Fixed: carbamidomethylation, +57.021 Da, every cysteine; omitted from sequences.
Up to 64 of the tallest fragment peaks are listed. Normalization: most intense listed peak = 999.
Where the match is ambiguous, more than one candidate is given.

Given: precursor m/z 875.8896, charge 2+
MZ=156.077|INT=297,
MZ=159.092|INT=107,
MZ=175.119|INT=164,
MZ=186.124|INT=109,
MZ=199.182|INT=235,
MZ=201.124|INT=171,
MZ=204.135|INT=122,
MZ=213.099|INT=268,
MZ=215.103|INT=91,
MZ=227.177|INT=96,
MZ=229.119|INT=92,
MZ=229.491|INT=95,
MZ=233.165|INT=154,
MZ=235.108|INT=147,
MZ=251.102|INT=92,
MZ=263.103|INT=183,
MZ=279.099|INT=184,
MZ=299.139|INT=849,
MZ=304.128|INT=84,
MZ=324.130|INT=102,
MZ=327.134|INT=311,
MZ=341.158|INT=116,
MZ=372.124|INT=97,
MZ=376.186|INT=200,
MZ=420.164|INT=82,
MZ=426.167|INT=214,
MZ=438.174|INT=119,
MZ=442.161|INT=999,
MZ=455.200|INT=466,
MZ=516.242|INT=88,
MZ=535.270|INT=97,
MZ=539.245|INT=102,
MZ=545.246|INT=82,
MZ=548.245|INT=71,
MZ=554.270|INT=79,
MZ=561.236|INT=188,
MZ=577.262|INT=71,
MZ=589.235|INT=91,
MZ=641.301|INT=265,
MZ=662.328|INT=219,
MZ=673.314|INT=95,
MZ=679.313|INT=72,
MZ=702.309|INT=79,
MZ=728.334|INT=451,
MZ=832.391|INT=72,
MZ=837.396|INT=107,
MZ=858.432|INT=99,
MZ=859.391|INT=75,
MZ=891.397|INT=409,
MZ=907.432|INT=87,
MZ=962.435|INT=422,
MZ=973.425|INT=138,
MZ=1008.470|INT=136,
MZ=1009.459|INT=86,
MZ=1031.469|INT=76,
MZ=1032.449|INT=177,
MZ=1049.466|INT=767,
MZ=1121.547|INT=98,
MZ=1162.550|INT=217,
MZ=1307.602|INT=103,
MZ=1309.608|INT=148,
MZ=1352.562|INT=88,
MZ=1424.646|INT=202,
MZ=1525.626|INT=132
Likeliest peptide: YYDFLSAYSSVNQGH, probability 0.99
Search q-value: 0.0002; Cleavage: one end was not made by the enzyme
Peak assignments:
156.077	y1
213.099	y2
341.158	y3
455.200	y4
554.270	y5
641.301	y6
728.334	y7
891.397	y8
962.435	y9
1049.466	y10
1162.550	y11
1309.608	y12
1424.646	y13
327.134	b2
442.161	b3
589.235	b4
702.309	b5
324.130	y3-NH3
438.174	y4-NH3
1032.449	y10-NH3
299.139	a2
561.236	a4
201.124	int. LS
235.108	int. AY
251.102	int. YS
263.103	int. DF
279.099	int. YD
376.186	int. DFL
426.167	int. YDF

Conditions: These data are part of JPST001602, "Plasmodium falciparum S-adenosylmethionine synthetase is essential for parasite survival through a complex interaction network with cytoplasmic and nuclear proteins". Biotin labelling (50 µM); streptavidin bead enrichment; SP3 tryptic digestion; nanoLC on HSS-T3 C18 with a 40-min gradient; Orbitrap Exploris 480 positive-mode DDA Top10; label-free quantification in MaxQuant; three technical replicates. Sample details: organism: Plasmodium falciparum; strain: NF54; extract: streptavidin pull-down of biotinylated proteins; method: nanoLC-MS/MS Orbitrap Exploris 480 DDA positive mode. Digestion: trypsin. Method used for fragmentation: HCD.